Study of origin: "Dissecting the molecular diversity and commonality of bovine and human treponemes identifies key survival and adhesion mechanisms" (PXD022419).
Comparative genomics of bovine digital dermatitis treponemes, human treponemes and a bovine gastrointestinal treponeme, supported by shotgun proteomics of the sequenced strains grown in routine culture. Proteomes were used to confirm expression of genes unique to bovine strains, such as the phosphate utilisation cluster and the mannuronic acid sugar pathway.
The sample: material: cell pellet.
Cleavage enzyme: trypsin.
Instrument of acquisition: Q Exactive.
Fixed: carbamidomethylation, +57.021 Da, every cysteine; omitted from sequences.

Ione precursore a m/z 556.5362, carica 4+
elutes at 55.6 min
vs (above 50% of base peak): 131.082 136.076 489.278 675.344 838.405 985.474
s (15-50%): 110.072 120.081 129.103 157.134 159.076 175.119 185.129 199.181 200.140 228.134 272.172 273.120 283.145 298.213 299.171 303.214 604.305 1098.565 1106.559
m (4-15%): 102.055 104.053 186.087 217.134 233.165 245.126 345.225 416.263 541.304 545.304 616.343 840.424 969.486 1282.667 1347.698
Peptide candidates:
- LRDVGIGEEHLQEMAEAAVR: good
Modified residues: none; Calculated mass: 2222.1114 Da; Backbone bonds with an ion: 8 of 19; From protein: Iron-containing alcohol dehydrogenase (bdhA, A0A0B7GZQ6); Residues: 344-363; Neutral mass: 2222.116 Da
Peak labels: 175.119 = y_1, 1106.559 = b_10, 110.072 = imm. H, 545.304 = y_5, 416.263 = y_4, 1347.698 = b_12, 102.055 = imm. E, 345.225 = y_3, 541.304 = b_5, 616.343 = y_6, 104.053 = imm. M
Likely co-fragmented peptide: SANIALIFYADGEKR, 3+, precursor 556.63. Ions: 159.076 = b_2, 273.120 = b_3, 303.214 = y_2, 489.278 = y_4, 604.305 = y_5, 675.344 = y_6, 838.405 = y_7, 985.474 = y_8, 1098.565 = y_9